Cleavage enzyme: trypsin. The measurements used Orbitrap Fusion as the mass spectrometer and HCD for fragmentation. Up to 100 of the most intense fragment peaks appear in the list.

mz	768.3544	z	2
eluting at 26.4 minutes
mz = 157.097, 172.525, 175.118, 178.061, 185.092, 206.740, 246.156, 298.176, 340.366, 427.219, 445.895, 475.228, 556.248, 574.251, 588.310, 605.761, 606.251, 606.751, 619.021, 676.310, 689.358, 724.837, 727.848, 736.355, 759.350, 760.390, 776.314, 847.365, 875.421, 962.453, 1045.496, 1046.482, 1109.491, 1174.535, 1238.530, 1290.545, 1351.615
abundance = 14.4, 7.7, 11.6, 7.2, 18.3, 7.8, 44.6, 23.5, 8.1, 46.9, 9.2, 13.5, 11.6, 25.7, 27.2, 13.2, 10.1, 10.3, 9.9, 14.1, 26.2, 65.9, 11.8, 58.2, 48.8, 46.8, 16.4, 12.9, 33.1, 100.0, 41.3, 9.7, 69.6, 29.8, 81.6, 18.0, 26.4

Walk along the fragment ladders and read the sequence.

For precursor m/z 768.3544 and charge 2+: neutral mass 1534.694 Da.

y series, read from the C-terminus, starting from water plus a proton (19.018):
y1 175.118: +156.100 = R
y2 246.156: +71.038 = A
y4 475.228: +229.072 = a gap that fits D + N (order open)
y5 588.310: +113.082 = L/I
y6 689.358: +101.048 = T
y7 760.390: +71.032 = A
y8 875.421: +115.031 = D
y9 962.453: +87.032 = S
y10 1109.491: +147.038 = M(+15.99)
y11 1238.530: +129.039 = E
y12 1351.615: +113.085 = L/I
Beyond the last y ion, up to the whole peptide (MH+): 184.09 = a gap that fits P + S (order open)

b series, reading in from the N-terminus, initial value a proton (1.007):
b2 185.092: +184.085 = a gap that fits P + S (order open)
b3 298.176: +113.084 = L/I
b4 427.219: +129.043 = E
b5 574.251: +147.032 = M(+15.99)
b7 776.314: +202.063 = a gap that fits A + M, or D + S (order open)
b(n) 1290.545: +514.231 = an unassigned stretch
From the end of the b ladder to the whole peptide (MH+, less water): 227.15 = a gap that fits A + R, or K + V, or L/I + N, or Q + V (order open)

Combined: [gap 184.085]LEM[Oxidation]SDATL[gap 229.072]AR. These steps give only the mass of each gap. L = Leu or Ile.

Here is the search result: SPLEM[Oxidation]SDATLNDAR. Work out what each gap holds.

- SP: calculated 184.085, observed 184.085
- ND: calculated 229.070, observed 229.072
The peptide's calculated mass is 1534.693 Da.

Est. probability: 99%
Peaks accounted for:
| m/z | ion |
|---|---|
| 157.097 | a2 |
| 175.118 | y1 |
| 185.092 | b2 |
| 246.156 | y2 |
| 298.176 | b3 |
| 427.219 | b4 |
| 475.228 | y4 |
| 556.248 | b5-H2O |
| 574.251 | b5 |
| 588.310 | y5 |
| 676.310 | y12++ |
| 689.358 | y6 |
| 724.837 | y13++ |
| 736.355 | precursor-CH4SO++ |
| 759.350 | precursor-H2O++ |
| 760.390 | y7 |
| 776.314 | b7 |
| 875.421 | y8 |
| 962.453 | y9 |
| 1045.496 | y10-CH4SO |
| 1109.491 | y10 |
| 1174.535 | y11-CH4SO |
| 1238.530 | y11 |
| 1290.545 | b12 |
| 1351.615 | y12 |